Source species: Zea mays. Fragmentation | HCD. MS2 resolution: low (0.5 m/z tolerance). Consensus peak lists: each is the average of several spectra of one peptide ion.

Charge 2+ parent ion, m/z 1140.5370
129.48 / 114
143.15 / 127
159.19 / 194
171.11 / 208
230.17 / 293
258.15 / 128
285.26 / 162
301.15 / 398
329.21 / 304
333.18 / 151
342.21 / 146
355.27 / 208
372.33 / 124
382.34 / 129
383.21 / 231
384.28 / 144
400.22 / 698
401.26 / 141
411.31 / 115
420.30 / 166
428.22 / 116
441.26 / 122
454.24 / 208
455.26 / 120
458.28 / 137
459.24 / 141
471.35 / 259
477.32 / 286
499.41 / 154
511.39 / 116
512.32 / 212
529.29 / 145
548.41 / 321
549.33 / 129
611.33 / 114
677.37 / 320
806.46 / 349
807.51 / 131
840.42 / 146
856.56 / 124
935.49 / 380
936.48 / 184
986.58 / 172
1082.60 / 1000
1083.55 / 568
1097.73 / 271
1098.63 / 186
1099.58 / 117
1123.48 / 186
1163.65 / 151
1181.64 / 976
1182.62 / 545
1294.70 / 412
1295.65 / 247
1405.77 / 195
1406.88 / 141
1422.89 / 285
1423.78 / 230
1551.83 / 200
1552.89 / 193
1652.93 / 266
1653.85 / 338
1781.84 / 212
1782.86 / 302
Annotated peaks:
m/z 333.18: y2+
m/z 420.30: y3+
m/z 477.32: y4+
m/z 548.41: y5+
m/z 677.37: y6+
m/z 806.46: y7+
m/z 935.49: y8+
m/z 1082.60: y9+
m/z 1181.64: y10+
m/z 1294.70: y11+
m/z 1422.89: y12+
m/z 1551.83: y13+
m/z 1652.93: y14+
m/z 1781.84: y15+
m/z 171.11: b2+
m/z 285.26: b3+
m/z 400.22: b4+
m/z 499.41: b5+
m/z 986.58: b9+
m/z 459.24: y4-H2O+
m/z 1163.65: y10-H2O+
m/z 1405.77: y12-NH3+
m/z 382.34: b4-H2O+
m/z 383.21: b4-NH3+
m/z 611.33: b6-NH3+
m/z 840.42: b8-H2O+
m/z 143.15: a2+
m/z 372.33: a4+
m/z 471.35: a5+
m/z 159.19: imm W
m/z 401.26: b4+ isotope
m/z 549.33: y5+ isotope
m/z 807.51: y7+ isotope
m/z 936.48: y8+ isotope
m/z 1083.55: y9+ isotope
m/z 1182.62: y10+ isotope
m/z 1295.65: y11+ isotope
m/z 1406.88: y12-NH3+ isotope
m/z 1423.78: y12+ isotope
m/z 1552.89: y13+ isotope
m/z 1653.85: y14+ isotope
Candidate sequences:
1) VANDVETEQIVFEEEAGSWK (almost certain, 99%)
Formula: C100H150N24O37
Theoretical neutral mass: 2279.0594 Da
Bonds covered: 17 of 19
Order not shown by the fragments: V1-A2, W19-K20